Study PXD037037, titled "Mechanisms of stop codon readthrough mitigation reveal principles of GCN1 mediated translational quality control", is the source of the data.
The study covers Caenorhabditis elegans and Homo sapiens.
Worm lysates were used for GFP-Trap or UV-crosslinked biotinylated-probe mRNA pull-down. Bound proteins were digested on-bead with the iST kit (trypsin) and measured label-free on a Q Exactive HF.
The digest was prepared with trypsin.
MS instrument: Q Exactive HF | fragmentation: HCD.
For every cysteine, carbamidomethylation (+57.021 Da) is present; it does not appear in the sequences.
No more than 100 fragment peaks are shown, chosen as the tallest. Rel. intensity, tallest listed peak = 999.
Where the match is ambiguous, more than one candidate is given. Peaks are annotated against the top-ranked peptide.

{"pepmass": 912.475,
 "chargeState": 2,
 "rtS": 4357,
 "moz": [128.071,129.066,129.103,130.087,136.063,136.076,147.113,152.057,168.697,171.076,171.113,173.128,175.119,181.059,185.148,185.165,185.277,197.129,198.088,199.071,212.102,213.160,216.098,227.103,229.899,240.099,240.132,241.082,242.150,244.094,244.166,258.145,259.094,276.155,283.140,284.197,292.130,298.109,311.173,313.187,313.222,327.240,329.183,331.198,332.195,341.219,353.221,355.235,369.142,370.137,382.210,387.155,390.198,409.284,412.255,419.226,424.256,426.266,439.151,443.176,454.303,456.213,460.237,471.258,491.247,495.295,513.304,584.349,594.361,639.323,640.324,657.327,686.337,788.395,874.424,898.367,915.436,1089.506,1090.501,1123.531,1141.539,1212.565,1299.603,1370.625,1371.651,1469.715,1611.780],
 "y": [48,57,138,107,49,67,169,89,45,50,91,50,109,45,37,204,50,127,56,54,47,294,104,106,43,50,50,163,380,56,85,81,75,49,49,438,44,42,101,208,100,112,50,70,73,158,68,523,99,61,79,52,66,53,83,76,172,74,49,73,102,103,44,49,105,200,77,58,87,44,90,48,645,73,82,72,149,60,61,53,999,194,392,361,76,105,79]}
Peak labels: {"y_1-H2O": 129.103, "y_1-NH3": 130.087, "y_1": 147.113, "int VA": 171.113, "a_2": 185.165, "b_2": 213.160, "int PE": 227.103, "int VAS-H2O": 240.132, "int EE-H2O": 241.082, "int VAA": 242.150, "y_2": 244.166, "int VAS": 258.145, "int EE": 259.094, "b_3": 284.197, "y_3-H2O": 313.187, "a_4": 327.240, "int AVAS": 329.183, "y_3": 331.198, "int VAAV": 341.219, "b_4": 355.235, "int PEES": 443.176, "b_5": 454.303, "int PETQ": 456.213, "y_4": 460.237, "b_7-H2O": 594.361, "y_6": 686.337, "y_8": 915.436, "y_10-H2O": 1123.531, "y_10": 1141.539, "y_11": 1212.565, "y_12": 1299.603, "y_14": 1469.715, "y_16": 1611.780}
Call: IVAAVASAPETQPEESPK
Certainty: 0.99
Not ruled out: none close
Mods: none; Intensity explained: 62%; Bond coverage: 13 of 17; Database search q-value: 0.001; Source protein: 32 kDa GBP (lec-2, Q20684); Organism: Caenorhabditis elegans; Precursor neutral mass: 1822.935 Da; Peptide ends: one end was not made by the enzyme